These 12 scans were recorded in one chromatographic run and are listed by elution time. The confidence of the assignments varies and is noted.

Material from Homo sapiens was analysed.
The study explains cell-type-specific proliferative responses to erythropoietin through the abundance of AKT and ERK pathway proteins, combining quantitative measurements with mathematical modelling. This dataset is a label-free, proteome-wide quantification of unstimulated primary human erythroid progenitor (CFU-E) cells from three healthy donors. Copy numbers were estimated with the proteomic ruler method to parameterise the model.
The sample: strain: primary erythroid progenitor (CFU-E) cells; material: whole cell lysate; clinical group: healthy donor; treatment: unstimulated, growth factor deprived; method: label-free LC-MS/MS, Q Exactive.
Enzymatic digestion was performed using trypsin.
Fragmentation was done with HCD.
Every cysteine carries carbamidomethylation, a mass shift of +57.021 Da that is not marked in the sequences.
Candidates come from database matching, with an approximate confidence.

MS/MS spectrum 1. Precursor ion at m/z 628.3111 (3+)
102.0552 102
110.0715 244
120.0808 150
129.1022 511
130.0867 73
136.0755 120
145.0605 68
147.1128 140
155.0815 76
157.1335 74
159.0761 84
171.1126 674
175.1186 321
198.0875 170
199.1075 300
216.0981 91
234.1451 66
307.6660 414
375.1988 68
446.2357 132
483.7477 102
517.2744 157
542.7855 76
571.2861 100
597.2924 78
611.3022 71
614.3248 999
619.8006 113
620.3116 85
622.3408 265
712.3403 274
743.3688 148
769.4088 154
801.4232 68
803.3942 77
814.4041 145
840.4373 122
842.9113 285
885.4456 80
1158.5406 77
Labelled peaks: 102.0552 (imm(E)) | 159.0761 (internal AS) | 171.1126 (a2) | 175.1186 (y1) | 199.1075 (b2) | 307.6660 (y6 2+) | 375.1988 (y3) | 446.2357 (y4) | 517.2744 (y5) | 597.2924 (b6) | 614.3248 (y6) | 743.3688 (y7) | 814.4041 (y8) | 842.9113 (y17 2+) | 885.4456 (y9) | 1158.5406 (y12)
Rank 1: TPPDSVKDASAAEPAAAER
Confidence: 99%
Mods: none
Protein: Zinc finger HIT domain-containing protein 2 (ZNHIT2, Q9UHR6)
Organism: Homo sapiens

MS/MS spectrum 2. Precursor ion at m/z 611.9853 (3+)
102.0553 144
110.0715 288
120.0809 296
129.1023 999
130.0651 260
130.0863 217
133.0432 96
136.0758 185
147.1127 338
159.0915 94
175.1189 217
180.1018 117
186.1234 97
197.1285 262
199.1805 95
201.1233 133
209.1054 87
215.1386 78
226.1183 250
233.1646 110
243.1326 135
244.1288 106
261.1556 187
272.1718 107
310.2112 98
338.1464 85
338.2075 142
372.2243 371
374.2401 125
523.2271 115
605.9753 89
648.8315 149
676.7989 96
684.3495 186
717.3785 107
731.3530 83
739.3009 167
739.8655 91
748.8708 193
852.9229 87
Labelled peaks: 102.0553 (imm(E)) | 110.0715 (imm(H)) | 129.1023 (y1-H2O) | 130.0863 (y1-NH3) | 147.1127 (y1) | 197.1285 (a2) | 244.1288 (y2-NH3) | 261.1556 (y2) | 310.2112 (a3) | 338.1464 (internal EAH) | 338.2075 (b3) | 374.2401 (y3) | 605.9753 (p-H2O 3+) | 648.8315 (y11 2+) | 684.3495 (y12 2+) | 717.3785 (y6) | 739.8655 (y13-H2O 2+) | 748.8708 (y13 2+)
Rank 1: [-17.0265]-QLIEAHEQGKDIDLNK
Confidence: 90%
Mods: cyclisation to pyroglutamate on the N-terminus
Protein: Elongator complex protein 3 (ELP3, Q9H9T3)
Organism: Homo sapiens

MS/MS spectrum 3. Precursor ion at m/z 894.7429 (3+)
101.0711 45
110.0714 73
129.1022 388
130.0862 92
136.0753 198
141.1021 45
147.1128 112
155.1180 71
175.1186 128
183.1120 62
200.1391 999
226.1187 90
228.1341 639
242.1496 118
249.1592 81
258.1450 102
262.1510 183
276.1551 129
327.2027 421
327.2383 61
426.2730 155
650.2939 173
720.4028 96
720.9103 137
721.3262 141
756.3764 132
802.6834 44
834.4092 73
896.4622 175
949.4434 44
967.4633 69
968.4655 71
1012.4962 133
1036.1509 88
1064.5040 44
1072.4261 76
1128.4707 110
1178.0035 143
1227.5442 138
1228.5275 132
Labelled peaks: 129.1022 (y1-H2O) | 130.0862 (y1-NH3) | 147.1128 (y1) | 200.1391 (a2) | 228.1341 (b2) | 242.1496 (internal LAG) | 258.1450 (y2-H2O) | 276.1551 (y2) | 327.2027 (b3) | 426.2730 (b4) | 650.2939 (y6) | 721.3262 (y7) | 834.4092 (y8) | 949.4434 (y9) | 1128.4707 (y20 2+) | 1178.0035 (y21 2+) | 1227.5442 (y22 2+)
Rank 1: NIVVIDDDKSETCNEDLAGTTDEK at M+1
Confidence: 90%
Mods: only the fixed ones
Protein: ETS-related transcription factor Elf-2 (ELF2, Q15723)
Organism: Homo sapiens

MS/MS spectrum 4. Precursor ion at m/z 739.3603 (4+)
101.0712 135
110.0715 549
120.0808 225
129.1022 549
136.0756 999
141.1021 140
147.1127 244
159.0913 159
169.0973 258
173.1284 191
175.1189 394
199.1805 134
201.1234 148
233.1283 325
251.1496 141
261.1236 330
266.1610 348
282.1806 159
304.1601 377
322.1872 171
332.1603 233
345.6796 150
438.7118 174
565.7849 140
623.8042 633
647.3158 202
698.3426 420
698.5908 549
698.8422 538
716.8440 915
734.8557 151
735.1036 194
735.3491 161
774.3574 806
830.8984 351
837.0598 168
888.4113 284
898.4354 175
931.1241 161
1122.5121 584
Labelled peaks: 101.0712 (imm(Q)) | 110.0715 (imm(H)) | 136.0756 (imm(Y)) | 141.1021 (internal PA-CO) | 159.0913 (imm(W)) | 169.0973 (internal PA) | 175.1189 (y1) | 233.1283 (a2) | 251.1496 (internal LH) | 261.1236 (b2) | 266.1610 (internal HK) | 282.1806 (internal PAL) | 304.1601 (y2) | 322.1872 (internal ALH) | 332.1603 (b3) | 345.6796 (y5 2+) | 438.7118 (y7 2+) | 623.8042 (y11 2+) | 647.3158 (b11 2+) | 698.3426 (y24 4+) | 698.5908 (y24 4+ M+1) | 698.8422 (y24 4+ M+2) | 716.8440 (y12 2+) | 734.8557 (p-NH3 4+) | 735.1036 (p-NH3 4+ M+1) | 735.3491 (p-NH3 4+ M+2) | 774.3574 (y13 2+) | 830.8984 (y14 2+) | 837.0598 (y21 3+) | 888.4113 (y15 2+) | 898.4354 (y23 3+) | 1122.5121 (y19 2+)
Rank 1: YPALHKPENQDIDWGALEGETREER at M+1
Confidence: 90%
Mods: none
Protein: Plastin-2 (LCP1, P13796)
Organism: Homo sapiens

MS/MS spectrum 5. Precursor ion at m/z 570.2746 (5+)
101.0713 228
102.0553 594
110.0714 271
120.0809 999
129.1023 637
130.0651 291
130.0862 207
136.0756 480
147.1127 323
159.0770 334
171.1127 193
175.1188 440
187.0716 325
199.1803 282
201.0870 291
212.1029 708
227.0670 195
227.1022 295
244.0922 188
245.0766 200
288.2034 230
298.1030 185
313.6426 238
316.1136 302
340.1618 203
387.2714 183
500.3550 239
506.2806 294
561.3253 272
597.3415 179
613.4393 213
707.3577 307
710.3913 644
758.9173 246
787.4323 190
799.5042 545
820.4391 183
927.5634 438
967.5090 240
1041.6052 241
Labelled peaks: 101.0713 (imm(Q)) | 102.0553 (imm(E)) | 110.0714 (imm(H)) | 120.0809 (imm(F)) | 129.1023 (y1-H2O) | 130.0862 (y1-NH3) | 147.1127 (y1) | 171.1127 (b2) | 298.1030 (internal GEE-H2O) | 316.1136 (internal GEE) | 506.2806 (y14 3+) | 597.3415 (y11 2+) | 707.3577 (y7) | 710.3913 (y13 2+) | 758.9173 (y14 2+) | 787.4323 (y15 2+) | 820.4391 (y8) | 967.5090 (y9)
Rank 1: IGEEQSAEDAEDGPPELLFIHGGHTAK
Confidence: 90%
Mods: none
Protein: Histone-binding protein RBBP7 (RBBP7, Q16576)
Organism: Homo sapiens

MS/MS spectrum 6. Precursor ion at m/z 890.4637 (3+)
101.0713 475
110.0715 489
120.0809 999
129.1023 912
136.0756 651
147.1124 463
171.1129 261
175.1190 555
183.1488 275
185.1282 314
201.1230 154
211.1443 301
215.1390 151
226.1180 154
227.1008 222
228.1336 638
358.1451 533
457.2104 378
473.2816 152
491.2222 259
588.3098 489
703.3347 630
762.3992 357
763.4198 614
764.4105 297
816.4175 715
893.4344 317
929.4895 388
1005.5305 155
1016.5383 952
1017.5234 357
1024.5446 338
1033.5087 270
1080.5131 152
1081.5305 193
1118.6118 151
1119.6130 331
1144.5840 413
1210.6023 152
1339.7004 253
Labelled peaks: 101.0713 (imm(Q)) | 175.1190 (y1) | 228.1336 (b2) | 473.2816 (y4) | 588.3098 (y5) | 703.3347 (y6) | 816.4175 (y7) | 929.4895 (y8) | 1016.5383 (y9) | 1144.5840 (y10)
Rank 1: LNQEGSDNEKIALLQSLLDDANLR
Confidence: 90%
Mods: none
Protein: Protein Hook homolog 3 (HOOK3, Q86VS8)
Organism: Homo sapiens

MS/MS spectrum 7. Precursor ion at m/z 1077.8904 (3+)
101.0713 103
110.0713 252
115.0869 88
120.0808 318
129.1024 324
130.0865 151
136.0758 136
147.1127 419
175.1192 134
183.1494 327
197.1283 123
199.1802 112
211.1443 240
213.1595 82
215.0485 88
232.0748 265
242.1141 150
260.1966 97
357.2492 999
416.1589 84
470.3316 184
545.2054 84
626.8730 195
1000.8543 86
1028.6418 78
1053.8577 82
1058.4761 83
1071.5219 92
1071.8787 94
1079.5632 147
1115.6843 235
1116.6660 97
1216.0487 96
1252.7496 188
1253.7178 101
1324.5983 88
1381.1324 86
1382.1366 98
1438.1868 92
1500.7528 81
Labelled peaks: 101.0713 (imm(Q)) | 110.0713 (imm(H)) | 120.0808 (imm(F)) | 129.1024 (y1-H2O) | 130.0865 (y1-NH3) | 147.1127 (y1) | 183.1494 (internal LP-CO) | 211.1443 (internal LP) | 232.0748 (b2) | 260.1966 (y2) | 357.2492 (y3) | 416.1589 (b4-H2O) | 470.3316 (y4) | 545.2054 (b5-H2O) | 626.8730 (y11 2+) | 1028.6418 (y9) | 1058.4761 (b18 2+) | 1071.8787 (p-NH3 3+) | 1115.6843 (y10) | 1252.7496 (y11) | 1324.5983 (b23 2+)
Rank 1: ACTTEEDQEKLMQITSLHSLNAFLLPIK at M+1
Confidence: 90%
Mods: only the fixed ones
Protein: GMP synthase [glutamine-hydrolyzing] (GMPS, P49915)
Organism: Homo sapiens

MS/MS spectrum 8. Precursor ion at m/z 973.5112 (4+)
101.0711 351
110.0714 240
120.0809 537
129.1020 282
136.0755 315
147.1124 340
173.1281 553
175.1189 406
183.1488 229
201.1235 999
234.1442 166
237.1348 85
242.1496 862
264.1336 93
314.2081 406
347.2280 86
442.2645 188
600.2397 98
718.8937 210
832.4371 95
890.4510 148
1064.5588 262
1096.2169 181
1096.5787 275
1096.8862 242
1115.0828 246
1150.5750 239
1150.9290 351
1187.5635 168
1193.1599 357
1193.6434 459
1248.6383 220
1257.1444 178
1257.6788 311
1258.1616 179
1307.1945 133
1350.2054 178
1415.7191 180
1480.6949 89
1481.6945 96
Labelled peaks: 101.0711 (imm(Q)) | 110.0714 (imm(H)) | 129.1020 (y1-H2O) | 136.0755 (imm(Y)) | 147.1124 (y1) | 173.1281 (a2) | 201.1235 (b2) | 234.1442 (y2) | 314.2081 (b3) | 347.2280 (y3) | 442.2645 (b4) | 1248.6383 (b37 3+)
Rank 1: SLLQYGGSANAESVQGVTPLHLAAQEGHAEMVALLLSK at M+1
Confidence: 55%

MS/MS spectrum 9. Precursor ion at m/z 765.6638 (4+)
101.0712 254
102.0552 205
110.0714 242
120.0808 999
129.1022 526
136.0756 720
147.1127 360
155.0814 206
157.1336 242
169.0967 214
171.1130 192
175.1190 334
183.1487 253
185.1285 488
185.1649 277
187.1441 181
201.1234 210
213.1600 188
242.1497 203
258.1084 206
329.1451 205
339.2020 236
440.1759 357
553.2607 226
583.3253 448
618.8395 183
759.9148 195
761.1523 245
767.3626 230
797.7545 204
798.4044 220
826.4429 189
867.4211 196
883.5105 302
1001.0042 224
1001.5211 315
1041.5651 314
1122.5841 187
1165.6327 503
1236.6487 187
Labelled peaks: 101.0712 (a1) | 102.0552 (imm(E)) | 110.0714 (imm(H)) | 120.0808 (imm(F)) | 129.1022 (y1-H2O) | 147.1127 (y1) | 329.1451 (b3) | 440.1759 (b4-NH3) | 553.2607 (b5-NH3) | 583.3253 (y10 2+) | 618.8395 (y11 2+) | 761.1523 (p-NH3 4+) | 1165.6327 (y10)
Rank 1: QAEQLVFPLEKEEPAIAPIEHVLSGWK at M+1
Confidence: 60%

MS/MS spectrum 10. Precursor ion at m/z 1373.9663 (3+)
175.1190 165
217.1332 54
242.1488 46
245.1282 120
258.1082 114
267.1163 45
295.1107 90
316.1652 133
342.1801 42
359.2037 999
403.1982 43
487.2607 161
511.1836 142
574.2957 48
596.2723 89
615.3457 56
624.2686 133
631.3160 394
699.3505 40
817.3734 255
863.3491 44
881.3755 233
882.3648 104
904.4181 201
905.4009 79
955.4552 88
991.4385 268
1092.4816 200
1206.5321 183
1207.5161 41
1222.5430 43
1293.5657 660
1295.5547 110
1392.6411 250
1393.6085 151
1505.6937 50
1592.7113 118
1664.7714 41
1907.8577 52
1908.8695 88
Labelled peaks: 175.1190 (y1) | 242.1488 (internal IQ) | 245.1282 (y2-NH3) | 258.1082 (internal QE) | 267.1163 (a2) | 295.1107 (b2) | 316.1652 (y6 2+) | 342.1801 (y3-NH3) | 359.2037 (y3) | 403.1982 (internal MLSA) | 487.2607 (y4) | 511.1836 (b4) | 574.2957 (y5) | 596.2723 (a5) | 615.3457 (internal PFASLV) | 624.2686 (b5) | 631.3160 (y6) | 817.3734 (y8) | 863.3491 (b7-H2O) | 881.3755 (b7) | 904.4181 (y9) | 991.4385 (y10) | 1092.4816 (y11) | 1206.5321 (y12) | 1222.5430 (b10) | 1293.5657 (y13) | 1392.6411 (y14) | 1505.6937 (y15)
Rank 1: MYTDIQEPMLSAAQEQFGGNPFASLVSNTSSGEGSQPSR at M+1
Confidence: 90%
Mods: none
Protein: Ubiquilin-1 (UBQLN1, Q9UMX0)
Organism: Homo sapiens

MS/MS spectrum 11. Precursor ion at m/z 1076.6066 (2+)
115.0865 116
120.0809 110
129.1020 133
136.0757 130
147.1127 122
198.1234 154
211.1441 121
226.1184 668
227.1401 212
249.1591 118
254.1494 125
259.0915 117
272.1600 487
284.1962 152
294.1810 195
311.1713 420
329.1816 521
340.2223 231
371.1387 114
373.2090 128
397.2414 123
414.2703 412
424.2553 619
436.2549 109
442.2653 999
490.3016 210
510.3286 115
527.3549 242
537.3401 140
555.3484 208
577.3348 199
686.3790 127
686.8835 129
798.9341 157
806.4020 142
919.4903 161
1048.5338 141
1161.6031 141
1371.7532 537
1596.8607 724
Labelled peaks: 120.0809 (imm(F)) | 129.1020 (y1-H2O) | 147.1127 (y1) | 198.1234 (internal PQ-CO) | 211.1441 (internal LP) | 226.1184 (internal PQ) | 254.1494 (b3-H2O) | 272.1600 (b3) | 284.1962 (internal ILG) | 294.1810 (y2) | 414.2703 (a5) | 424.2553 (b5-H2O) | 436.2549 (internal LPQP) | 442.2653 (b5) | 490.3016 (y4) | 527.3549 (a6) | 537.3401 (b6-H2O) | 555.3484 (b6) | 577.3348 (y5) | 686.3790 (y12 2+) | 686.8835 (y12 2+ M+1) | 798.9341 (y14 2+) | 806.4020 (y7) | 919.4903 (y8) | 1048.5338 (y9) | 1161.6031 (y10) | 1371.7532 (y12) | 1596.8607 (y14)
Rank 1: SAILGLPQPLLELNDSPVFK at M+1
Confidence: 90%
Mods: none
Protein: Exportin-5 (XPO5, Q9HAV4)
Organism: Homo sapiens

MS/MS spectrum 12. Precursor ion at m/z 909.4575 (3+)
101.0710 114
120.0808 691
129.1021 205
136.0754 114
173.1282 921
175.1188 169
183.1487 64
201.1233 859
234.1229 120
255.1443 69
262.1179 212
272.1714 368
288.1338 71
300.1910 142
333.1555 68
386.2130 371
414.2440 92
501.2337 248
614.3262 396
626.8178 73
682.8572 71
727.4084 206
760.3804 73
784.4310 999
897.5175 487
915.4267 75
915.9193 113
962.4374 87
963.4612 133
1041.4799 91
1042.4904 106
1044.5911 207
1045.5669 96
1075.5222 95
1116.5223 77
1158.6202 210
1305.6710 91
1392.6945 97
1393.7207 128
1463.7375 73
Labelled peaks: 120.0808 (imm(F)) | 173.1282 (a2) | 175.1188 (y1) | 201.1233 (b2) | 234.1229 (internal NF-CO) | 255.1443 (y2-NH3) | 262.1179 (internal NF) | 272.1714 (y2) | 300.1910 (b3) | 333.1555 (internal NFA) | 386.2130 (y3) | 501.2337 (y4) | 614.3262 (y5) | 727.4084 (y6) | 784.4310 (y7) | 897.5175 (y8) | 915.4267 (b16 2+) | 963.4612 (b17-NH3 2+) | 1044.5911 (y9) | 1116.5223 (b10) | 1158.6202 (y10) | 1305.6710 (y11) | 1463.7375 (y13)
Rank 1: TVVN[+0.9840]GKECINFASFNFLGLLDNPR
Confidence: 80%
Competing matches: TVVNGKECIN[+0.9840]FASFNFLGLLDNPR - 20%
Protein: Serine palmitoyltransferase 1 (SPTLC1, O15269)
Organism: Homo sapiens